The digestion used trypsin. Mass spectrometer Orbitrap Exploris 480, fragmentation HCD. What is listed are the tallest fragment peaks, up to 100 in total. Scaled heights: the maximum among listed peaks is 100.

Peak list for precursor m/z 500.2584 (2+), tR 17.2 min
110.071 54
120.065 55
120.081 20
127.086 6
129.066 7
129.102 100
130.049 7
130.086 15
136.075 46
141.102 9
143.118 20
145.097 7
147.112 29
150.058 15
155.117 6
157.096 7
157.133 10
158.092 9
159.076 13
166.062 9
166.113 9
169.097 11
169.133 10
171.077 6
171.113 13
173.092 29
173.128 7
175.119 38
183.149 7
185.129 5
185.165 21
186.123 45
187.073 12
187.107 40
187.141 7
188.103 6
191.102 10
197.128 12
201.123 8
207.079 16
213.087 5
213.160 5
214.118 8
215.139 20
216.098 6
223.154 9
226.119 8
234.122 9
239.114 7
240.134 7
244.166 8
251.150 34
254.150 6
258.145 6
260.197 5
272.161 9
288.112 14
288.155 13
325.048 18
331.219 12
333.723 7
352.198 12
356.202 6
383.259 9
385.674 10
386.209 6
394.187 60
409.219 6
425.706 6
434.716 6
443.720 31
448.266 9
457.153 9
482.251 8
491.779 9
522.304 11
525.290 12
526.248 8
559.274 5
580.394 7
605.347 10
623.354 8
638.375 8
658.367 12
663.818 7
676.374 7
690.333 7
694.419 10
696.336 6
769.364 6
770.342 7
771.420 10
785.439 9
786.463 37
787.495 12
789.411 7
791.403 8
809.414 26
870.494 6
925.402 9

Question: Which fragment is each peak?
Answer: [(120.065, "y1 +T"), (191.102, "y2 +A"), (443.720, "y9++"), (251.150, "b2 +LH"), (352.198, "b3 +T"), (409.219, "b4 +G"), (522.304, "b5 +L"), (623.354, "b6 +T"), (809.414, "b8 +AD"), (173.092, "y2-H2O"), (434.716, "y9-H2O++"), (605.347, "b6-H2O"), (676.374, "b7-H2O"), (791.403, "b8-H2O"), (223.154, "a2"), (254.150, "int(TGL-H2O)"), (272.161, "int(TGL)"), (110.071, "imm H")]

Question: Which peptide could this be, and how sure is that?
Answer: LHTGLTADAT
Confidence: 0.99
Lower-ranked matches: none

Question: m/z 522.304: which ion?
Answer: You are looking at b5 at m/z 522.304, which corresponds to the first 5 residues (LHTGL), charge 1+.

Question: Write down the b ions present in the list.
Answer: b2, b3, b4, b5, b6 and b8.